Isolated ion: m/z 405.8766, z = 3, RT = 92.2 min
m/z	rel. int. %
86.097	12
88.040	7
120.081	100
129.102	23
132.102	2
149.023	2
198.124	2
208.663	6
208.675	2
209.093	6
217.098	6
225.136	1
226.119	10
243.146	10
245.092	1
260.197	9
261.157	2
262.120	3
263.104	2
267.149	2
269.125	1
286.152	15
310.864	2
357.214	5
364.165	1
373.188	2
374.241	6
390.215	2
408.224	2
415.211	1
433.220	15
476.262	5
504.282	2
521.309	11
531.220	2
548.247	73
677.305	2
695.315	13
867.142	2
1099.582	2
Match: REFDFFNKI, probability 0.99
Modified residues: none
Precursor error: -0.4 ppm
Matched intensity: 79%
Backbone bonds with an ion: 7 of 8
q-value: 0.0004
Peak annotations:
| m/z | ion |
|---|---|
| 132.102 | y1 |
| 260.197 | y2 |
| 374.241 | y3 |
| 521.309 | y4 |
| 261.157 | y4++ |
| 286.152 | b2 |
| 433.220 | b3 |
| 548.247 | b4 |
| 695.315 | b5 |
| 357.214 | y3-NH3 |
| 504.282 | y4-NH3 |
| 269.125 | b2-NH3 |
| 415.211 | b3-H2O |
| 531.220 | b4-NH3 |
| 677.305 | b5-H2O |
| 243.146 | int(NK) |
| 262.120 | int(FN) |
| 263.104 | int(FD) |
| 390.215 | int(FNK) |
| 86.097 | Imm-L/I |
| 88.040 | Imm-D |
| 120.081 | Imm-F |

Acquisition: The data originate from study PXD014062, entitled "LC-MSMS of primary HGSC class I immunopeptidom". The sample originates from Homo sapiens. Sample details: material: ovarian tumor tissue; clinical group: high-grade serous ovarian carcinoma; extract: MHC class I immunoprecipitated peptides (W6/32). Digestion enzyme: none used. The instrument used was Q Exactive HF.